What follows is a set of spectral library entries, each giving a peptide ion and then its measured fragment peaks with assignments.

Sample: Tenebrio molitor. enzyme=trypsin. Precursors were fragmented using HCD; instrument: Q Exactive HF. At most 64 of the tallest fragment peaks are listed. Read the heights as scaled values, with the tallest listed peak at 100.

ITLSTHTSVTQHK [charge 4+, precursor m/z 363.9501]
110.072 [51.8] = H immonium | 115.087 [4.6] | 120.081 [37.3] | 129.102 [49.1] = y1-H2O | 130.087 [11.5] = y1-NH3 | 136.076 [59.0] | 142.123 [12.4] | 143.082 [4.0] | 143.118 [12.5] | 147.113 [23.7] = y1
156.077 [5.6] | 158.092 [4.8] | 169.133 [6.0] | 173.128 [7.6] = internal-LS-CO | 175.119 [27.5] | 177.102 [8.9] | 183.150 [4.0] | 187.144 [100.0] = a2 | 197.129 [7.9] = b2-H2O | 201.123 [4.2] = internal-LS
215.139 [14.9] = b2 | 218.150 [5.4] | 226.118 [6.4] | 231.113 [7.7] | 239.113 [11.4] = internal-TH | 242.150 [9.4] | 249.124 [3.9] | 249.160 [16.9] | 251.149 [4.3] | 262.151 [12.1]
266.161 [10.7] = y2-H2O | 272.172 [6.0] | 284.172 [16.5] = y2 | 290.148 [4.2] | 294.180 [4.5] | 307.679 [8.1] | 308.136 [5.5] = internal-STH-H2O | 319.197 [5.5] | 326.145 [7.3] = internal-STH | 375.236 [4.3]
395.205 [6.1] = y3-NH3 | 427.194 [5.1] = internal-STHT | 451.233 [9.0] | 453.209 [27.2] | 460.242 [19.8] = y8-H2O++ | 466.242 [7.6] = internal-VTQH | 469.248 [13.7] = y8++ | 503.288 [5.1] | 510.761 [4.0] = y9-H2O++ | 513.277 [9.3] = y4
514.300 [4.6] | 519.770 [5.0] = y9++ | 550.191 [6.1] | 554.279 [12.5] = y10-H2O++ | 563.288 [16.3] = y10++ | 566.292 [13.8] | 595.292 [4.1] | 612.347 [4.6] = y5 | 614.348 [4.7] | 629.326 [5.1]
630.393 [4.9] | 699.380 [13.7] = y6 | 800.427 [20.0] = y7 | 937.477 [3.9] = y8
How sure: 99%

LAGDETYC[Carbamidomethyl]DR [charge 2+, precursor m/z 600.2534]
110.072 [43.6] | 120.081 [6.2] | 129.102 [27.7] | 130.087 [7.6] | 136.076 [15.8] = Y immonium | 147.113 [15.9] | 148.076 [13.0] | 155.118 [3.1] | 157.134 [19.6] = a2 | 159.092 [19.6]
167.093 [3.8] | 173.129 [3.4] | 175.119 [13.2] = y1 | 181.097 [3.2] | 185.129 [8.7] = b2 | 193.097 [100.0] | 195.088 [13.4] | 201.046 [7.7] | 201.068 [4.6] | 219.113 [3.4]
226.118 [2.9] | 247.108 [2.9] | 249.123 [8.9] | 261.156 [5.6] | 264.134 [31.4] | 272.171 [7.3] | 277.117 [5.9] | 283.141 [5.8] | 289.162 [6.2] | 292.130 [10.4]
306.118 [5.7] | 324.130 [6.5] | 333.193 [8.7] | 361.152 [6.5] | 374.238 [3.5] | 379.162 [3.0] | 423.199 [6.5] | 430.210 [3.9] | 447.235 [5.3] | 450.177 [3.6] = y3
546.265 [3.9] | 583.227 [13.1] | 591.279 [2.9] | 613.240 [7.4] = y4 | 615.328 [10.0] | 632.330 [3.0] | 689.265 [3.4] | 706.293 [16.9] | 714.288 [8.8] = y5 | 747.359 [3.9]
751.325 [6.4] | 775.351 [3.6] | 819.379 [8.2] | 843.333 [7.1] = y6 | 865.361 [8.1] | 874.426 [3.1] | 876.396 [5.9] | 889.419 [3.5] | 906.410 [39.6] | 959.427 [3.2]
977.446 [18.3] | 1015.379 [20.2] = y8 | 1060.487 [7.0] | 1086.419 [9.2] = y9
How sure: 99%

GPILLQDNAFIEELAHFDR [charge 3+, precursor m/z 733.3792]
110.071 [3.8] = H immonium | 120.081 [26.3] = F immonium | 127.086 [41.5] = a2 | 129.102 [3.9] | 131.118 [5.1] | 136.075 [6.2] | 155.081 [100.0] = b2 | 175.119 [24.6] = y1 | 183.149 [19.1] = internal-PI-CO | 199.180 [13.5] = internal-IL-CO
201.123 [4.8] | 211.143 [7.0] = internal-PI | 223.144 [4.0] | 227.175 [8.8] = internal-IL | 230.076 [9.9] = internal-DN | 233.164 [4.5] | 240.170 [33.4] = a3 | 242.149 [9.8] = internal-LQ | 243.131 [3.6] | 244.092 [8.0] = internal-QD
250.154 [7.2] = b3-H2O | 268.165 [59.1] = b3 | 285.156 [7.6] | 290.145 [7.6] = y2 | 301.113 [14.0] = internal-DNA | 333.155 [4.4] = internal-NAF | 336.228 [12.7] | 341.108 [9.8] | 353.254 [27.9] = a4 | 357.176 [5.1] = internal-LQD
358.134 [5.2] = internal-QDN | 381.249 [19.9] = b4 | 384.150 [3.7] | 398.238 [6.8] | 411.160 [3.7] | 412.145 [15.6] | 429.169 [7.0] = internal-QDNA | 437.214 [18.3] = y3 | 448.182 [6.6] = internal-DNAF | 449.311 [5.2]
466.338 [11.2] = a5 | 494.333 [6.7] = b5 | 525.230 [4.1] | 542.262 [5.4] | 559.213 [8.0] | 574.272 [29.0] = y4 | 638.817 [4.7] = y10++ | 645.309 [30.6] = y5 | 672.297 [4.8] | 731.359 [3.7] = y12++
758.392 [20.9] = y6 | 788.872 [5.0] = y13++ | 843.898 [6.5] = y14-H2O++ | 844.393 [13.4] = y14-NH3++ | 852.902 [4.6] = y14++ | 887.435 [22.7] = y7 | 909.443 [5.9] = y15++ | 998.465 [4.7] = y8-H2O | 1016.478 [50.8] = y8 | 1129.562 [39.3] = y9
1276.631 [27.2] = y10 | 1347.667 [8.3] = y11 | 1461.710 [6.2] = y12 | 1576.738 [9.4] = y13
How sure: 99%

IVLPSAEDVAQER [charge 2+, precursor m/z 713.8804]
110.072 [5.0] | 120.081 [16.9] | 122.385 [3.9] | 129.102 [14.8] | 136.076 [22.3] | 147.113 [3.2] | 157.097 [8.4] = internal-PS-CO | 175.119 [9.5] = y1 | 177.102 [2.8] | 183.149 [5.8] = internal-LP-CO
185.092 [9.6] = internal-PS | 185.165 [43.0] = a2 | 187.144 [8.6] | 193.097 [5.2] | 199.180 [4.7] | 200.156 [8.6] | 200.179 [6.6] | 205.097 [7.1] | 211.144 [3.9] = internal-LP | 213.160 [77.9] = b2
215.139 [15.5] | 221.091 [4.1] | 227.176 [3.5] | 238.119 [5.6] = internal-PSA-H2O | 242.151 [2.9] | 244.092 [6.0] | 256.129 [5.2] = internal-PSA | 280.129 [8.9] | 304.161 [2.8] = y2 | 317.186 [2.7]
326.242 [5.1] = b3 | 337.150 [2.9] | 340.163 [3.9] | 368.160 [7.5] | 385.173 [4.7] = internal-PSAE | 425.180 [2.7] | 432.220 [4.5] = y3 | 435.226 [4.5] | 451.198 [3.3] | 482.194 [3.0]
500.208 [12.2] | 503.257 [13.5] = y4 | 542.257 [3.3] = y10-H2O++ | 551.262 [58.2] = y10++ | 554.301 [3.9] | 564.281 [2.9] | 602.327 [19.5] = y5 | 607.803 [11.8] = y11++ | 628.846 [3.7] | 655.389 [4.1]
656.374 [2.7] | 717.354 [16.2] = y6 | 846.393 [16.8] = y7 | 917.429 [21.1] = y8 | 936.449 [2.7] | 967.468 [2.7] | 986.454 [2.7] = y9-H2O | 1004.465 [34.8] = y9 | 1014.451 [2.7] | 1083.505 [3.4] = y10-H2O
1084.500 [3.9] = y10-NH3 | 1101.518 [100.0] = y10 | 1198.608 [3.4] | 1214.604 [14.9] = y11
How sure: 99%